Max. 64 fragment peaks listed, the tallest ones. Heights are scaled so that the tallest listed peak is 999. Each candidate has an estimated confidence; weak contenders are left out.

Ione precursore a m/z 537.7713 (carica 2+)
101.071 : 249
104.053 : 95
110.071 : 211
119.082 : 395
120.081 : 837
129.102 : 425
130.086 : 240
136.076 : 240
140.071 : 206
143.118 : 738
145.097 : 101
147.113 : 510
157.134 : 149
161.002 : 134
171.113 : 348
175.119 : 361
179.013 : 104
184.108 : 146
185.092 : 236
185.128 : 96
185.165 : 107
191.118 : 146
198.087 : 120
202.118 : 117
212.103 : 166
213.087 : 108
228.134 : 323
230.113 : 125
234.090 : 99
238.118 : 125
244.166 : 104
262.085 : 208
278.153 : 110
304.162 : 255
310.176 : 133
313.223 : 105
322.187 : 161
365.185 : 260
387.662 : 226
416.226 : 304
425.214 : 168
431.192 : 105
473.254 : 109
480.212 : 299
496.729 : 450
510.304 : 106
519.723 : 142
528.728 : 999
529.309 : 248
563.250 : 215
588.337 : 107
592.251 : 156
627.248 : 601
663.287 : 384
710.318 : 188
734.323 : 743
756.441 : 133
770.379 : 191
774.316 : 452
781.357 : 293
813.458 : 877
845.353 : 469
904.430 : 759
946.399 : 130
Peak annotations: y1 +R 175.119, y4 +GPS 416.226, y5 +I 529.309, y8 +GGI 756.441, y9 +G 813.458, b2 +TC(cam) 262.085, a2 234.090
Candidate peptides:
1) TC(cam)GGGIIGPSR | fairly high
Molecular formula: C43H75N15O15S | Calculated mass: 1073.5288 Da | Intensity explained: 13% | Bond coverage: 5 of 10 | Precursor neutral mass: 1073.528 Da
Likely interfering peptide: QTAFM(ox)DSMK/2 at m/z 537.73, with y1 147.113, b2 230.113, y2 278.153, y3 365.185, y4 480.212, y5 627.248, y6 774.316, y7 845.353, y8 946.399

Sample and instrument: The peptides result from digestion with trypsin. Instrument = Orbitrap Exploris 480; fragmentation = HCD.